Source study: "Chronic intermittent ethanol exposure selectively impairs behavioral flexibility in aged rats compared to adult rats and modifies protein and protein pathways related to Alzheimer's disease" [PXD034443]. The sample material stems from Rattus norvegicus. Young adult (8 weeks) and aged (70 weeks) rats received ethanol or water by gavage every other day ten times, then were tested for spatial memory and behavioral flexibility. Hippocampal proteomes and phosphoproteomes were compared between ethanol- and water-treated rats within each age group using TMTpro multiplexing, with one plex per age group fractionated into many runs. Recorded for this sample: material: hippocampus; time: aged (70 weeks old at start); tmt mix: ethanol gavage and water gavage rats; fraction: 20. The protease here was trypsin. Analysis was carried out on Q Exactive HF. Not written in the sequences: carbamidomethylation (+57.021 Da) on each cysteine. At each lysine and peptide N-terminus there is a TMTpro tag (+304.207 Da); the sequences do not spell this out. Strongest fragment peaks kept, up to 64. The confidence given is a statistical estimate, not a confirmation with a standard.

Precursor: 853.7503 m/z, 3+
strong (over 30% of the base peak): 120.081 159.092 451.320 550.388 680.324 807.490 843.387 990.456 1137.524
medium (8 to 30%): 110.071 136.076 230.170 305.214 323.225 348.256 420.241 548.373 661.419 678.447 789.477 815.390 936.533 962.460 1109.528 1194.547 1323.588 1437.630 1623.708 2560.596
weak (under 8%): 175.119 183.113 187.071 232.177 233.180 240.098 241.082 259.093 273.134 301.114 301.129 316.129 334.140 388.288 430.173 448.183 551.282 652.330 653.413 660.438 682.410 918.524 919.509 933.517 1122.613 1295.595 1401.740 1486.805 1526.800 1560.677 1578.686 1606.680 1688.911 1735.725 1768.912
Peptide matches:
1) DMEYFFGENWEEQVK | 99%
Monoisotopic mass: 2558.2285 Da; Error: +0.2 ppm; Intensity explained: 83%; Bonds covered: 14 of 14; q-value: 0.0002; From protein: Heme oxygenase 2 (Hmox2, P23711); Neutral mass: 2558.229 Da; Stretches of unproven order: none
Assigned peaks: 451.320 y1, 550.388 y2, 678.447 y3, 807.490 y4, 936.533 y5, 1122.613 y6, 420.241 b1, 551.282 b2, 680.324 b3, 843.387 b4, 990.456 b5, 1137.524 b6, 1194.547 b7, 1323.588 b8, 1437.630 b9, 1623.708 b10, 660.438 y3-H2O, 661.419 y3-NH3, 789.477 y4-H2O, 918.524 y5-H2O, 919.509 y5-NH3, 1606.680 b10-NH3, 1735.725 b11-NH3, 652.330 a3, 815.390 a4, 962.460 a5, 1109.528 a6, 1295.595 a8, 187.071 int(GE), 241.082 int(EE-H2O), 259.093 int(EE), 273.134 int(NW-CO), 301.114 int(GEN), 301.129 int(NW), 316.129 int(WE), 334.140 int(FGE), 430.173 int(ENW), 448.183 int(FGEN), 120.081 imm F, 136.076 imm Y, 159.092 imm W, 305.214 tag ion